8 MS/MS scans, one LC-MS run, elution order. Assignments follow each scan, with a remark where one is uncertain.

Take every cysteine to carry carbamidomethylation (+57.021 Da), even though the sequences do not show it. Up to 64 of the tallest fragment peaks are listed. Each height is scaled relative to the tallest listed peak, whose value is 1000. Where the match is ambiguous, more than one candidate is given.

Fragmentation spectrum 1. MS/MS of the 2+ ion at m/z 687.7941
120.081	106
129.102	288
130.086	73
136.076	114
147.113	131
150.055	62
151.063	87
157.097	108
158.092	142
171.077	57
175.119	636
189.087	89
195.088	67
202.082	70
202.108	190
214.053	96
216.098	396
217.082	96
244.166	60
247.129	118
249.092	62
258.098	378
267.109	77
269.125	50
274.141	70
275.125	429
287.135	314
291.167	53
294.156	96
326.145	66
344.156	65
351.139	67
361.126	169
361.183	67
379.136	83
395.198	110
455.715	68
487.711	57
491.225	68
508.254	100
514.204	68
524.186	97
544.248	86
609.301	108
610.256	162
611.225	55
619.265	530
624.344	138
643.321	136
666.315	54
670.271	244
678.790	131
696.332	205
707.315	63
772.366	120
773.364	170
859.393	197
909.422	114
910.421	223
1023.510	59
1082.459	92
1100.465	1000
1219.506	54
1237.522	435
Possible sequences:
* HHD(-18.01)GSYSTFGER (tentative)
* HHDGS(-18.01)YSTFGER (doubtful)
The fragments leave the site open.
Labelled peaks (first sequence):
mz,ion
175.119,y1
361.183,y3
508.254,y4
609.301,y5
696.332,y6
859.393,y7
1100.465,y10
1237.522,y11
619.265,y11^2
275.125,b2
158.092,y1-NH3
287.135,y2-NH3
344.156,y3-NH3
491.225,y4-NH3
1082.459,y10-H2O
1219.506,y11-H2O
610.256,y11-H2O^2
247.129,a2
678.790,precursor-H2O^2
171.077,int ST-H2O
189.087,int ST
379.136,int HD(-18.01)GS
120.081,Imm-F
136.076,Imm-Y

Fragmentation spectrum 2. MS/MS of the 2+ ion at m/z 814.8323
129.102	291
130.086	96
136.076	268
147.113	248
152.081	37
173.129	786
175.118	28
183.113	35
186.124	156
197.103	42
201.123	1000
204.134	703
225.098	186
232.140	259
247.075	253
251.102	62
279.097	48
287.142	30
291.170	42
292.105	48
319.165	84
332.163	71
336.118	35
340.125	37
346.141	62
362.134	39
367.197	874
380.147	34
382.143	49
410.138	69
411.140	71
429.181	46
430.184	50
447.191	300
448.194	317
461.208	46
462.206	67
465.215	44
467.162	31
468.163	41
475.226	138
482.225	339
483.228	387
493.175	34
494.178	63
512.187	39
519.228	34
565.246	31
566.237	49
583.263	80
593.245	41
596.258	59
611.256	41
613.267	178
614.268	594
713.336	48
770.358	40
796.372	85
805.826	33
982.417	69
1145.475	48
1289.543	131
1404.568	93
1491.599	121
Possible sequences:
* HSDGSYSTFGDQN(+0.98)GR (fairly confident)
* HSDGSYSTFGDQ(+0.98)NGR (doubtful)
The fragments leave the site open.
Order taken from the database: G4-S5, T8-D11, Q12-N13
Labelled peaks (first sequence):
mz,ion
175.118,y1
232.140,y2
475.226,y4
448.194,y8^2
982.417,y9
1145.475,y10
1289.543,y12
1404.568,y13
1491.599,y14
225.098,b2
340.125,b3
197.103,a2
805.826,precursor-H2O^2
136.076,Imm-Y

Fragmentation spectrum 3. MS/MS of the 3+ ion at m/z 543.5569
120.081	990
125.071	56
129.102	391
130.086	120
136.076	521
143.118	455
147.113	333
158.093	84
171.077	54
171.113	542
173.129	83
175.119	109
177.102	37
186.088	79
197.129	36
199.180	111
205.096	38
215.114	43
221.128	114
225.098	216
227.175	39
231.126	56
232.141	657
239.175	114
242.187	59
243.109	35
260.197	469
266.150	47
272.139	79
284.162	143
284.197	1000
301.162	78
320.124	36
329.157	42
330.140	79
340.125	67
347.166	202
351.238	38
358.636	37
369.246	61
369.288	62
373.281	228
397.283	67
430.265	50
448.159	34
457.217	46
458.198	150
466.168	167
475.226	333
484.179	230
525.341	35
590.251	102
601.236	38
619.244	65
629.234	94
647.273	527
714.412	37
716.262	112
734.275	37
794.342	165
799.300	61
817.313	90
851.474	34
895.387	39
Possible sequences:
* HSDGSYSTFGDQN(+0.98)GR (confident)
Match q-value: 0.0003
Order taken from the database: H1-S2, G4-S5, Y6-S7
Labelled peaks:
mz,ion
175.119,y1
232.141,y2
347.166,y3
475.226,y4
590.251,y5
647.273,y6
794.342,y7
895.387,y8
225.098,b2
340.125,b3
484.179,b5
734.275,b7
158.093,y1-NH3
215.114,y2-NH3
329.157,y3-H2O
330.140,y3-NH3
457.217,y4-H2O
458.198,y4-NH3
466.168,b5-H2O
629.234,b6-H2O
716.262,b7-H2O
358.636,b7-H2O^2
817.313,b8-H2O
177.102,int FG-CO
205.096,int FG
320.124,int FGD
120.081,Imm-F
136.076,Imm-Y

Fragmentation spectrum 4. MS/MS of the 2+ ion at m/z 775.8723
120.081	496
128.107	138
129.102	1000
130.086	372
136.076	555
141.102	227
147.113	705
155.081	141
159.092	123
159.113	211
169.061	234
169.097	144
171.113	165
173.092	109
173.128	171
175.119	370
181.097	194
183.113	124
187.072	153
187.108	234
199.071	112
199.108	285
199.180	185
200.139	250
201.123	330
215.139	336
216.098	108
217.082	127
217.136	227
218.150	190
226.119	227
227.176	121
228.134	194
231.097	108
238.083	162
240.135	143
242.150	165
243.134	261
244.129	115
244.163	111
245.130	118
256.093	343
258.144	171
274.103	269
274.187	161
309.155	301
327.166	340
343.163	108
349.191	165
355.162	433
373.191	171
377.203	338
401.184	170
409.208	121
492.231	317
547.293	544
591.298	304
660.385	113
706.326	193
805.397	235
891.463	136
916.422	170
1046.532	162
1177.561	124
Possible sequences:
* EGSVMLQVDVDTEK at M+1 (confident)
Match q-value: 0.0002
Order taken from the database: E1-G2, L6-Q7, T12-E13
Labelled peaks:
mz,ion
147.113,y1
377.203,y3
492.231,y4
591.298,y5
706.326,y6
805.397,y7
1046.532,y9
1177.561,y10
187.072,b2
274.103,b3
129.102,y1-H2O
130.086,y1-NH3
258.144,y2-H2O
916.422,y8-NH3
169.061,b2-H2O
256.093,b3-H2O
355.162,b4-H2O
226.119,int GSV-H2O
244.129,int GSV
343.163,int QVD
373.191,int MLQ

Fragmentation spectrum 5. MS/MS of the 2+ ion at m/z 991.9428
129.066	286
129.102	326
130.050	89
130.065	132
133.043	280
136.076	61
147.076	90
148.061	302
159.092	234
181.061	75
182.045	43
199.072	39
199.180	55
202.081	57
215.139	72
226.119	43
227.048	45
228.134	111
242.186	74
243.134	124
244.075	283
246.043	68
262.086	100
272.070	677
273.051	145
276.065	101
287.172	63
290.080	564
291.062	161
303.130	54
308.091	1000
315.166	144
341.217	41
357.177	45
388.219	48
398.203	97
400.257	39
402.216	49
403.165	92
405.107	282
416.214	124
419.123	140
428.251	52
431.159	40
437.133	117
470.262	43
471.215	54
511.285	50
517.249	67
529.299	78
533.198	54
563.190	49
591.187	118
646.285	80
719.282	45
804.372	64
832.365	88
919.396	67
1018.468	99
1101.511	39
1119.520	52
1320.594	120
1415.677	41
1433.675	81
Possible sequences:
* LKCDEWSVTSGGLIECE (confident)
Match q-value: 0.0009
Order taken from the database: L1-K2, S10-G12
Labelled peaks:
mz,ion
148.061,y1
308.091,y2
437.133,y3
242.186,b2
402.216,b3
517.249,b4
646.285,b5
832.365,b6
919.396,b7
1018.468,b8
1119.520,b9
1320.594,b12
1433.675,b13
130.050,y1-H2O
290.080,y2-H2O
419.123,y3-H2O
1101.511,b9-H2O
804.372,a6
202.081,int SGG
228.134,int GGL
303.130,int TSGG
315.166,int SGGL
341.217,int GGLI
403.165,int IEC
405.107,int CDE
431.159,int DEW
591.187,int CDEW
133.043,Imm-C(cam)
159.092,Imm-W

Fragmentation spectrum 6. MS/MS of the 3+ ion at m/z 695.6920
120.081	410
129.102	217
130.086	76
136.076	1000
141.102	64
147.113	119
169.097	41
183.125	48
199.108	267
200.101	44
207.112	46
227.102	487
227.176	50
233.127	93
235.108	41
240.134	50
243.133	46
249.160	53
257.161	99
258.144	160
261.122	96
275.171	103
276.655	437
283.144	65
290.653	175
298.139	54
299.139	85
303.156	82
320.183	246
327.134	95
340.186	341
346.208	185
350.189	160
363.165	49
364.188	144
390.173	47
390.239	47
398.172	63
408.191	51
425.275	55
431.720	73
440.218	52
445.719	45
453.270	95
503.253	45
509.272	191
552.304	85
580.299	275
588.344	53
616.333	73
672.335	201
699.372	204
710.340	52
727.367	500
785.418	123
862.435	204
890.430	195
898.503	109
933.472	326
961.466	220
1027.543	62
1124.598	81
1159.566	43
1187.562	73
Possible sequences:
* (+26.02)-RHPYFYAPELLYYAQK (fairly confident)
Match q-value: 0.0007
Order taken from the database: P3-Y4
Labelled peaks:
mz,ion
147.113,y1
275.171,y2
346.208,y3
509.272,y4
672.335,y5
785.418,y6
898.503,y7
1027.543,y8
1124.598,y9
183.125,b1
320.183,b2
580.299,b4
290.653,b4^2
727.367,b5
364.188,b5^2
890.430,b6
445.719,b6^2
961.466,b7
1187.562,b9
129.102,y1-H2O
130.086,y1-NH3
257.161,y2-H2O
258.144,y2-NH3
303.156,b2-NH3
710.340,b5-NH3
552.304,a4
699.372,a5
862.435,a6
933.472,a7
1159.566,a9
141.102,int AP-CO
169.097,int AP
199.108,int PE-CO
200.101,int AQ
207.112,int YA-CO
227.102,int PE
227.176,int LL
233.127,int PY-CO
235.108,int YA
243.133,int EL
261.122,int PY
298.139,int APE
299.139,int YY-CO
327.134,int YY
340.186,int PEL
363.165,int YAQ
390.239,int LLY
398.172,int YYA
408.191,int PYF
440.218,int LYY
453.270,int PELL
616.333,int PELLY
120.081,Imm-F
136.076,Imm-Y

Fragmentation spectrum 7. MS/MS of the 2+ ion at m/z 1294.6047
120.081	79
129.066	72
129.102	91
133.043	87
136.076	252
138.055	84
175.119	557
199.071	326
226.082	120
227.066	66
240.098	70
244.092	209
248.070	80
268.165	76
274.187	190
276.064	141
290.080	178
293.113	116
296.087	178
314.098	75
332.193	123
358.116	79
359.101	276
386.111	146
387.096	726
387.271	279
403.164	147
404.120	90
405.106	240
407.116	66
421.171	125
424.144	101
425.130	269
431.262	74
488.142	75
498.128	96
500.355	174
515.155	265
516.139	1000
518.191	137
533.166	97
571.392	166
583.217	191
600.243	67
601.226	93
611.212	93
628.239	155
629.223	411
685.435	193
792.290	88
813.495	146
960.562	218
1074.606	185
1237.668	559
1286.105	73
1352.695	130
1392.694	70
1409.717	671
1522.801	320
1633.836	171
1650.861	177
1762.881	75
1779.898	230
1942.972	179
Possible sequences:
* QN(+0.98)CELYEQLGDYNFQNALLVR (confident)
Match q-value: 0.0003
Order taken from the database: Q1-N2
Labelled peaks:
mz,ion
175.119,y1
274.187,y2
387.271,y3
500.355,y4
571.392,y5
685.435,y6
813.495,y7
960.562,y8
1074.606,y9
1237.668,y10
1352.695,y11
1409.717,y12
1522.801,y13
1650.861,y14
1779.898,y15
1942.972,y16
244.092,b2
404.120,b3
533.166,b4
1392.694,y12-NH3
1633.836,y14-NH3
1762.881,y15-NH3
226.082,b2-H2O
227.066,b2-NH3
386.111,b3-H2O
387.096,b3-NH3
515.155,b4-H2O
516.139,b4-NH3
628.239,b5-H2O
629.223,b5-NH3
792.290,b6-NH3
1286.105,precursor-NH3^2
248.070,int N(+0.98)C-CO
276.064,int N(+0.98)C
290.080,int CE
293.113,int YE
403.164,int CEL
405.106,int N(+0.98)CE
421.171,int YEQ
518.191,int N(+0.98)CEL
120.081,Imm-F
133.043,Imm-C(cam)
136.076,Imm-Y

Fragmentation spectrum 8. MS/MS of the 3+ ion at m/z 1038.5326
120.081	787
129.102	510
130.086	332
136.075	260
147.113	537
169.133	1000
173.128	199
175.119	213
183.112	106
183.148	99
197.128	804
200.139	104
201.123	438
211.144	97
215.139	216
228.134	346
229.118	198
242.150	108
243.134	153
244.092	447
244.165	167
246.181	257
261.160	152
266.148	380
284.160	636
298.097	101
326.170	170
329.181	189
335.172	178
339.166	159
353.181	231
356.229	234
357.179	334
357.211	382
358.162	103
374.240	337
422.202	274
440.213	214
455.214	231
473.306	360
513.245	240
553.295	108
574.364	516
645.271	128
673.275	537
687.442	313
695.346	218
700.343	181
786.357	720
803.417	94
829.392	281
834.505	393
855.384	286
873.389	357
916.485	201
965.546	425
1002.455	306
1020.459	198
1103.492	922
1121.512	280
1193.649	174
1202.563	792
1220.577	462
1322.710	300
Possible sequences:
* DLFHCISFTVPVSSSIEEVMFLTVQVK at M+1 (confident)
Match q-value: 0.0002
Order taken from the database: D1-L2, F3-H4, P11-I16, E18-V19
Labelled peaks:
mz,ion
147.113,y1
246.181,y2
374.240,y3
473.306,y4
574.364,y5
687.442,y6
834.505,y7
965.546,y8
1193.649,y10
1322.710,y11
229.118,b2
513.245,b4
673.275,b5
786.357,b6
873.389,b7
1020.459,b8
1121.512,b9
1220.577,b10
129.102,y1-H2O
130.086,y1-NH3
356.229,y3-H2O
357.211,y3-NH3
855.384,b7-H2O
1002.455,b8-H2O
1103.492,b9-H2O
1202.563,b10-H2O
201.123,a2
169.133,int VP-CO
197.128,int VP
200.139,int VQ-CO
215.139,int LT
228.134,int VQ
243.134,int IE
261.160,int LF
266.148,int PVS-H2O
284.160,int PVS
298.097,int HC
329.181,int TVQ
358.162,int EEV
120.081,Imm-F

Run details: Digestion was done with trypsin. What were the spectra measured on? Q Exactive.